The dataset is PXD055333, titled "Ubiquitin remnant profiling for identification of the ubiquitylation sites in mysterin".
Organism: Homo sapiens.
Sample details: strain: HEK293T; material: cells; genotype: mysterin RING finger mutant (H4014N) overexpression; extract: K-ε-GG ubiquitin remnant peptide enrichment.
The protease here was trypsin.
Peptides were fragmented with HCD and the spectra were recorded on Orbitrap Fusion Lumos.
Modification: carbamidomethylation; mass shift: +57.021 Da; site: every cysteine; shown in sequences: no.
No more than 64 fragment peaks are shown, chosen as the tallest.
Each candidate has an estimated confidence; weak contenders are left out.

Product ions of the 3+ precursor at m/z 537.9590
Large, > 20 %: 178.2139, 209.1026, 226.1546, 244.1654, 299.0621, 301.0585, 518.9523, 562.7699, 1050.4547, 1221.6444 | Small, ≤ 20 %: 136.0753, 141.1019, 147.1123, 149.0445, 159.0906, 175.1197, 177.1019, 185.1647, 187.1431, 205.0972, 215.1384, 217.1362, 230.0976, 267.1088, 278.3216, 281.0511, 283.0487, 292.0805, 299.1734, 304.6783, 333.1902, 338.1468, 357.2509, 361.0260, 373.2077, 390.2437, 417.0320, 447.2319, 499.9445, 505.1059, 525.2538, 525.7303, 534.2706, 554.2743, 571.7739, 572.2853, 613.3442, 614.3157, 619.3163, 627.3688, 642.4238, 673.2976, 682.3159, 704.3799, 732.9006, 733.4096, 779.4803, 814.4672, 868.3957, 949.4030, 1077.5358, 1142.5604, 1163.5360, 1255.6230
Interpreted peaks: 147.1123 y1, 244.1654 y2, 357.2509 y3, 642.4238 y6, 779.4803 y7, 390.2437 y7++, 704.3799 y11++, 732.9006 y12++, 205.0972 b2, 447.2319 b3, 571.7739 b9++, 1255.6230 b10, 226.1546 y2-H2O, 562.7699 b9-H2O++, 619.3163 b10-H2O++, 177.1019 a2, 159.0906 immonium W
Call: FGK(gg)EWAHATIIPK
Confidence in the match: 0.99
Modified residues: a diglycine remnant of ubiquitin on K3
Molecular formula: C76H114N20O19
Theoretical neutral mass: 1610.8569 Da
Error: -1.1 ppm
Share of listed intensity explained: 34%
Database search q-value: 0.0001
Protein: Serine/threonine-protein phosphatase 2A 65 kDa regulatory subunit A alpha isoform (PPP2R1A, P30153)
Location: 473-485
Order taken from the database: E4-A6, A8-T9